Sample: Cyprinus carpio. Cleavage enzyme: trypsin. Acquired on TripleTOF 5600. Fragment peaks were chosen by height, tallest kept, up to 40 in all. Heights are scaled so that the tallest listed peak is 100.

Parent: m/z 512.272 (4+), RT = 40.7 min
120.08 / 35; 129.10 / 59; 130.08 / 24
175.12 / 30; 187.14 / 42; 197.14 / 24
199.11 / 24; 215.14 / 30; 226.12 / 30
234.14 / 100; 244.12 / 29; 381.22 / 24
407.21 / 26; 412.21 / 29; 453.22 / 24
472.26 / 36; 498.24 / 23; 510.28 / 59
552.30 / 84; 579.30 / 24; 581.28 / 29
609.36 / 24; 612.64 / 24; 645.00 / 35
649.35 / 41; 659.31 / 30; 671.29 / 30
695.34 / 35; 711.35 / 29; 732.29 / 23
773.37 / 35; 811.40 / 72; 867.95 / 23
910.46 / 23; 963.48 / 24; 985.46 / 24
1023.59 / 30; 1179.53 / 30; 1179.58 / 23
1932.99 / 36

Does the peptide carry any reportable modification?
Yes, specifically carbamidomethylation on C12.

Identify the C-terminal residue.
Lysine (K).

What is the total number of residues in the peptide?
It has 18 residues.

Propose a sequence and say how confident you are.
IPTISINKTDGC[+57.0215]HVYLSK
Est. probability: 0.99
Close rivals: -

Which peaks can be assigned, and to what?
y2 234.14 | y5 609.36 | y8 963.48 | y10 1179.53 | y12 2+ 711.35 | y14 2+ 811.40 | y15 2+ 867.95 | y16 3+ 612.64 | y17 1932.99 | y17 3+ 645.00 | y1-H2O 129.10 | y1-NH3 130.08 | y10-H2O 2+ 581.28

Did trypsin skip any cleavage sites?
The count is 1, after K8.

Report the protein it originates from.
Adenylyl cyclase-associated protein (A0A8C1SEA1), residues 397 to 414; it is shared, with other genes numbering 5.

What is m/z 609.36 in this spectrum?
Ion y5 is the peak at m/z 609.36: the last 5 residues (VYLSK), charge 1+.

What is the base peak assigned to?
The ion y2 accounts for m/z 234.14: the last 2 residues (SK), charge 1+.